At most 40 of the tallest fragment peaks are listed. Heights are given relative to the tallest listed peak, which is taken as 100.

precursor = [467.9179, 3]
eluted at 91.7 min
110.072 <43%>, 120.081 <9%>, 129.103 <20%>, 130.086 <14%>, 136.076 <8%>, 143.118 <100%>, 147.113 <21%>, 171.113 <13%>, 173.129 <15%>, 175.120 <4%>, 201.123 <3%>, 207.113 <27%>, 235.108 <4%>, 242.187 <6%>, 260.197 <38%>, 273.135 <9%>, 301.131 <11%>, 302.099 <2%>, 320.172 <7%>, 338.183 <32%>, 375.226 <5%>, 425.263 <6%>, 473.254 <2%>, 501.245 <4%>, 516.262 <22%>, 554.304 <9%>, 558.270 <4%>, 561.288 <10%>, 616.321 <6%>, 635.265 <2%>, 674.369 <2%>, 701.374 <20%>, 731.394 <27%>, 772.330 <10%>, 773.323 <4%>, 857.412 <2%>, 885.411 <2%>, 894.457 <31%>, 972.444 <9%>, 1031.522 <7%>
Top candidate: AVTVHYGLGEDLK
Probability: 0.99
Alternatives: none
Modifications: none | Error: +1.3 ppm | Matched intensity: 84% | Cleavages seen: 9 of 12 | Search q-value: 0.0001 | Observed mass: 1400.732 Da
Labelled peaks: [(110.07, "imm(H)"), (129.10, "y1-H2O+"), (130.09, "y1-NH3+"), (136.08, "imm(Y)"), (143.12, "a2+"), (147.11, "y1+"), (171.11, "b2+"), (173.13, "internal-VT-CO"), (201.12, "internal-VT"), (242.19, "y2-H2O+"), (260.20, "y2+"), (273.14, "internal-HY-CO"), (301.13, "internal-HY"), (302.10, "internal-GED"), (320.17, "internal-TVH-H2O"), (338.18, "internal-TVH"), (375.23, "y3+"), (501.25, "internal-TVHY"), (516.26, "y9++"), (561.29, "y5+"), (616.32, "y11++"), (674.37, "y6+"), (701.37, "parent++"), (731.39, "y7+"), (894.46, "y8+"), (1031.52, "y9+")]

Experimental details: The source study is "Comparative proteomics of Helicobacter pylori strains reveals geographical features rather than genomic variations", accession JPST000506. Proteins were proteolysed with trypsin.